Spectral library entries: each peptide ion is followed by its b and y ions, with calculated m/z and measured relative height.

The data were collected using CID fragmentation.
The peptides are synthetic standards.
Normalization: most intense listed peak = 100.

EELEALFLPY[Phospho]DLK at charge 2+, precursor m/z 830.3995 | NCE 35
259.092   3.0 b2+
260.197   2.0 y2+
372.177   2.0 b3+
375.224   2.0 y3+
488.233   2.0 y7++
501.219   4.0 b4+
572.256   4.0 b5+
618.253   8.0 y4+
644.815   3.0 y10++
685.340   20.0 b6+
701.357   9.0 y11++
715.306   100.0 y5+
765.878   7.0 y12++
945.493   41.0 b8+
975.459   49.0 y7+
1042.546   2.0 b9+
1088.543   19.0 y8+
1159.580   15.0 y9+
1285.575   1.0 b10+
1288.622   4.0 y10+
1400.602   3.0 b11+
1401.707   1.0 y11+
1513.686   2.0 b12+
1530.749   1.0 y12+

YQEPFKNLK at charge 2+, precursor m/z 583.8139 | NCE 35
260.197   2.0 y2+
292.129   46.0 b2+
373.732   4.0 y6++
374.240   9.0 y3+
421.172   26.0 b3+
438.253   2.0 y7++
502.335   13.0 y4+
510.761   4.0 b8++
649.403   4.0 y5+
665.293   2.0 b5+
746.456   100.0 y6+
793.388   2.0 b6+
875.499   53.0 y7+
907.431   3.0 b7+
1003.557   3.0 y8+
1020.515   13.0 b8+

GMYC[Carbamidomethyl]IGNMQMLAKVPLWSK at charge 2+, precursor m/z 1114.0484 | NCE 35
352.133   2.0 b3+
420.224   14.0 y3+
512.163   3.0 b4+
533.308   3.0 y4+
625.247   3.0 b5+
630.361   100.0 y5+
682.269   2.0 b6+
729.429   24.0 y6+
773.418   1.0 y13++
796.312   2.0 b7+
801.928   5.0 y14++
847.898   1.0 b15++
857.524   22.0 y7+
858.470   15.0 y15++
904.440   2.0 b16++
927.352   6.0 b8+
928.561   24.0 y8+
938.486   15.0 y16++
997.480   6.0 b17++
1020.017   15.0 y17++
1040.996   4.0 b18++
1041.646   22.0 y9+
1055.411   5.0 b9+
1085.538   8.0 y18++
1172.686   15.0 y10+
1186.451   4.0 b10+
1299.535   8.0 b11+
1300.745   16.0 y11+
1370.572   12.0 b12+
1431.785   11.0 y12+
1498.667   10.0 b13+
1545.828   8.0 y13+
1597.736   94.0 b14+
1602.849   29.0 y14+
1694.789   2.0 b15+
1715.933   5.0 y15+
1807.873   9.0 b16+
1875.964   1.0 y16+
1993.952   3.0 b17+

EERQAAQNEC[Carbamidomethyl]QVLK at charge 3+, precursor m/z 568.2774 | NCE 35
244.166   8.1 y4++
259.092   2.7 b2+
260.197   24.3 y2+
272.130   2.7 b4++
324.181   5.4 y5++
343.167   16.2 b6++
359.265   13.5 y3+
388.702   5.4 y6++
407.196   29.7 b7++
415.194   5.4 b3+
445.724   40.6 y7++
464.218   18.9 b8++
487.324   16.2 y4+
509.753   54.1 y8++
528.739   48.7 b9++
543.252   5.4 b4+
545.271   29.7 y9++
608.754   8.1 b10++
614.289   27.0 b5+
647.354   97.3 y5+
672.784   13.5 b11++
685.326   29.7 b6+
722.870   43.2 y12++
776.397   54.1 y6+
778.860   100.0 b13++
787.391   8.1 y13++
813.385   16.2 b7+
890.440   94.6 y7+
927.428   2.7 b8+
1018.499   18.9 y8+

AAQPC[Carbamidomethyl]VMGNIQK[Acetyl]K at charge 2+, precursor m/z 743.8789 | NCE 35
271.140   3.0 b3+
317.218   3.0 y2+
445.277   4.0 y3+
528.224   1.0 b5+
558.361   4.0 y4+
608.812   100.0 y10++
627.292   7.0 b6+
670.826   2.0 b12++
672.404   17.0 y5+
708.360   1.0 y12++
729.425   16.0 y6+
758.332   6.0 b7+
815.354   2.0 b8+
860.466   15.0 y7+
929.397   2.0 b9+
959.534   4.0 y8+
1042.481   6.0 b10+
1119.565   2.0 y9+
1170.539   3.0 b11+
1216.618   52.0 y10+
1340.645   6.0 b12+

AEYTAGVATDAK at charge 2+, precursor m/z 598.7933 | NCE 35
201.087   10.0 b2+
218.150   5.0 y2+
333.177   8.0 y3+
364.150   11.0 b3+
434.225   21.0 y4+
465.198   14.0 b4+
498.753   42.0 y10++
505.262   45.0 y5+
536.235   34.0 b5+
563.275   2.0 y11++
604.330   5.0 y6+
661.352   100.0 y7+
692.325   26.0 b7+
732.389   40.0 y8+
763.362   16.0 b8+
833.436   38.0 y9+
864.410   7.0 b9+
979.437   6.0 b10+
996.500   47.0 y10+
1050.474   4.0 b11+

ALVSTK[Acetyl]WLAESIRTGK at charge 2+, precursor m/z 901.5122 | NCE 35
284.197   3.0 b3+
305.182   8.0 y3+
371.229   2.0 b4+
461.283   30.0 y4+
471.276   4.0 b8++
472.277   2.0 b5+
487.785   2.0 y9++
571.316   6.0 b10++
574.367   17.0 y5+
580.825   3.0 y10++
614.832   5.0 b11++
642.382   10.0 b6+
661.399   71.0 y6+
665.878   5.0 y11++
671.374   3.0 b12++
716.401   16.0 y12++
759.917   62.0 y13++
790.442   49.0 y7+
799.949   6.0 b14++
809.452   51.0 y14++
828.461   30.0 b7+
861.479   100.0 y8+
865.994   16.0 y15++
941.545   16.0 b8+
974.563   60.0 y9+
1012.583   12.0 b9+
1141.625   11.0 b10+
1160.642   67.0 y10+
1228.657   10.0 b11+
1330.748   16.0 y11+
1341.741   2.0 b12+
1431.795   9.0 y12+
1497.842   11.0 b13+
1518.828   17.0 y13+
1598.890   4.0 b14+
1617.896   2.0 y14+
1655.911   5.0 b15+

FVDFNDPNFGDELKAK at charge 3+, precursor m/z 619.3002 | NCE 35
247.144   5.0 b2+
362.171   2.0 b3+
511.269   2.0 y9++
674.331   6.0 y12++
747.865   10.0 y13++
805.378   100.0 y14++
819.875   1.0 b14++
835.362   3.0 b7+
854.912   3.0 y15++
855.394   4.0 b15++
1021.531   1.0 y9+